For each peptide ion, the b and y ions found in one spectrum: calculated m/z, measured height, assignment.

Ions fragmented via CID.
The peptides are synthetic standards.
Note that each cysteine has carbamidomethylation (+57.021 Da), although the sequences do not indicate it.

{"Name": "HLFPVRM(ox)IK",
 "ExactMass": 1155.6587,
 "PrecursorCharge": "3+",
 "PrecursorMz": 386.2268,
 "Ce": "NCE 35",
 "ms2": [[126.079,3,"b2++"],[147.113,79,"y1"],[199.613,15,"b3++"],[248.139,31,"b4++"],[251.150,508,"b2"],[260.197,18,"y2"],[282.170,1,"y4++"],[297.674,8,"b5++"],[331.705,12,"y5++"],[375.724,59,"b6++"],[380.231,677,"y6++"],[398.219,138,"b3"],[407.232,15,"y3"],[449.242,172,"b7++"],[453.765,999,"y7++"],[495.271,28,"b4"],[505.784,326,"b8++"],[510.307,762,"y8++"],[563.333,27,"y4"],[594.340,7,"b5"],[662.402,8,"y5"],[750.441,2,"b6"],[759.455,65,"y6"],[897.476,8,"b7"]]}

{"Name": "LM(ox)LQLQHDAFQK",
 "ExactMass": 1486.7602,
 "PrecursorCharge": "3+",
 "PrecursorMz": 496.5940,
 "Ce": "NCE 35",
 "ms2": [[147.113,6,"y1"],[247.142,1,"y4++"],[261.127,95,"b2"],[275.171,9,"y2"],[373.185,63,"y6++"],[374.211,47,"b3"],[422.240,13,"y3"],[437.214,23,"y7++"],[440.739,19,"b7++"],[493.277,2,"y4"],[493.756,1,"y8++"],[502.269,13,"b4"],[533.771,13,"b9++"],[557.786,120,"y9++"],[607.305,16,"b10++"],[608.304,38,"y5"],[614.328,999,"y10++"],[671.335,30,"b11++"],[687.845,337,"y11++"],[743.412,13,"b6"],[745.363,70,"y6"],[873.421,9,"y7"],[880.471,1,"b7"],[986.505,17,"y8"],[1066.535,4,"b9"],[1213.603,3,"b10"]]}

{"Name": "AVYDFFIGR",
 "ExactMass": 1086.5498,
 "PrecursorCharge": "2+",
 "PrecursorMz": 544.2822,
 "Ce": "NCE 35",
 "ms2": [[171.113,144,"b2"],[175.119,16,"y1"],[232.140,175,"y2"],[334.176,75,"b3"],[345.224,180,"y3"],[377.698,1,"y6++"],[449.203,129,"b4"],[459.229,649,"y7++"],[492.293,361,"y4"],[508.764,40,"y8++"],[596.271,170,"b5"],[639.361,270,"y5"],[743.340,113,"b6"],[754.388,310,"y6"],[856.424,164,"b7"],[913.445,28,"b8"],[917.452,999,"y7"],[1016.520,1,"y8"]]}

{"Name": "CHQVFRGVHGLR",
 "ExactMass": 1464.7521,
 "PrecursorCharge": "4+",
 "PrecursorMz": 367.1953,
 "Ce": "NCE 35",
 "ms2": [[149.552,1,"b2++"],[161.433,3,"y4+++"],[173.116,27,"y3++"],[175.119,93,"y1"],[194.455,3,"y5+++"],[213.463,18,"y6+++"],[213.581,18,"b3++"],[241.645,154,"y4++"],[263.116,13,"b4++"],[265.496,32,"y7+++"],[288.203,79,"y2"],[291.180,31,"y5++"],[295.810,11,"b7+++"],[298.097,123,"b2"],[314.519,81,"y8+++"],[319.690,52,"y6++"],[345.224,999,"y3"],[347.542,224,"y9+++"],[390.228,336,"y10+++"],[393.526,26,"b10+++"],[397.741,36,"y7++"],[426.155,52,"b3"],[443.211,88,"b7++"],[471.275,238,"y8++"],[482.283,46,"y4"],[492.745,337,"b8++"],[520.809,55,"y9++"],[525.224,15,"b4"],[561.275,8,"b9++"],[581.352,11,"y5"],[584.839,38,"y10++"],[589.785,10,"b10++"],[638.373,6,"y6"],[646.327,3,"b11++"],[653.368,1,"y11++"],[672.292,6,"b5"],[794.474,1,"y7"],[828.393,1,"b6"],[885.415,3,"b7"],[984.483,1,"b8"]]}

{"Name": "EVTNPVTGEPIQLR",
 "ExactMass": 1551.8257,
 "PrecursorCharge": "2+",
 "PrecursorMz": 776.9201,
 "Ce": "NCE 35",
 "ms2": [[229.118,8,"b2"],[288.203,56,"y2"],[330.166,14,"b3"],[416.262,129,"y3"],[444.209,101,"b4"],[457.259,5,"y8++"],[529.346,10,"y4"],[541.262,28,"b5"],[555.319,349,"y10++"],[612.341,190,"y11++"],[626.398,999,"y5"],[640.330,111,"b6"],[662.865,197,"y12++"],[712.399,49,"y13++"],[741.378,152,"b7"],[755.441,231,"y6"],[798.399,44,"b8"],[812.462,821,"y7"],[913.510,682,"y8"],[927.442,304,"b9"],[1012.579,81,"y9"],[1024.495,3,"b10"],[1109.631,910,"y10"],[1137.579,81,"b11"],[1223.674,84,"y11"],[1265.637,73,"b12"],[1324.722,36,"y12"],[1378.721,47,"b13"],[1423.790,2,"y13"]]}

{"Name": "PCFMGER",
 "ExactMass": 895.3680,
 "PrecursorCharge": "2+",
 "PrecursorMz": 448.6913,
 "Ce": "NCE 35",
 "ms2": [[175.119,69,"y1"],[258.091,378,"b2"],[304.162,17,"y2"],[320.150,12,"y5++"],[361.183,139,"y3"],[400.165,87,"y6++"],[405.159,132,"b3"],[492.223,209,"y4"],[536.200,56,"b4"],[593.221,7,"b5"],[639.292,999,"y5"],[722.264,53,"b6"],[799.323,307,"y6"]]}

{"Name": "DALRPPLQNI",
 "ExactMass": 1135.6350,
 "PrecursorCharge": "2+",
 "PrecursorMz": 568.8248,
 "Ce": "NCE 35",
 "ms2": [[187.071,21,"b2"],[246.145,125,"y2"],[277.158,1,"b5++"],[300.155,74,"b3"],[374.203,34,"y3"],[382.227,1,"b7++"],[419.251,5,"y7++"],[446.256,52,"b8++"],[456.257,999,"b4"],[475.793,51,"y8++"],[487.287,2,"y4"],[503.277,330,"b9++"],[511.311,8,"y9++"],[553.309,10,"b5"],[584.340,7,"y5"],[650.362,1,"b6"],[681.393,906,"y6"],[763.446,85,"b7"],[837.494,196,"y7"],[891.505,276,"b8"],[950.578,23,"y8"],[1005.548,27,"b9"]]}

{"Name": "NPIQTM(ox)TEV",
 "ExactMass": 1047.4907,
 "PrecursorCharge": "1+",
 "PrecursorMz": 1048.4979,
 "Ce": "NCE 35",
 "ms2": [[325.187,38,"b3"],[348.177,29,"y3"],[453.246,252,"b4"],[495.212,5,"y4"],[554.293,229,"b5"],[596.260,82,"y5"],[701.329,360,"b6"],[724.318,322,"y6"],[802.376,277,"b7"],[837.402,122,"y7"],[931.419,999,"b8"],[934.455,401,"y8"]]}

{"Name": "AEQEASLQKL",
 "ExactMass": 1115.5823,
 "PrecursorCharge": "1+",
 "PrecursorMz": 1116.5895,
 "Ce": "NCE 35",
 "ms2": [[329.146,401,"b3"],[388.255,128,"y3"],[458.188,327,"b4"],[501.340,378,"y4"],[529.225,547,"b5"],[588.372,822,"y5"],[616.257,471,"b6"],[659.409,662,"y6"],[729.341,963,"b7"],[788.451,296,"y7"],[857.400,999,"b8"],[916.510,636,"y8"],[985.495,263,"b9"],[1045.552,60,"y9"]]}

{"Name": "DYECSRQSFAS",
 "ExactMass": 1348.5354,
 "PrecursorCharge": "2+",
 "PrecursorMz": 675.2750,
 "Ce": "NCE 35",
 "ms2": [[279.098,17,"b2"],[324.155,17,"y3"],[348.177,1,"y6++"],[406.156,2,"b6++"],[408.140,21,"b3"],[411.187,13,"y4"],[470.185,5,"b7++"],[471.709,3,"y8++"],[513.701,10,"b8++"],[536.230,47,"y9++"],[539.246,34,"y5"],[568.171,39,"b4"],[587.235,159,"b9++"],[617.761,46,"y10++"],[622.754,999,"b10++"],[655.203,12,"b5"],[695.347,25,"y6"],[782.379,31,"y7"],[811.304,60,"b6"],[939.362,62,"b7"],[942.410,61,"y8"],[1026.395,77,"b8"],[1071.452,24,"y9"],[1173.463,150,"b9"],[1234.516,1,"y10"],[1244.500,3,"b10"]]}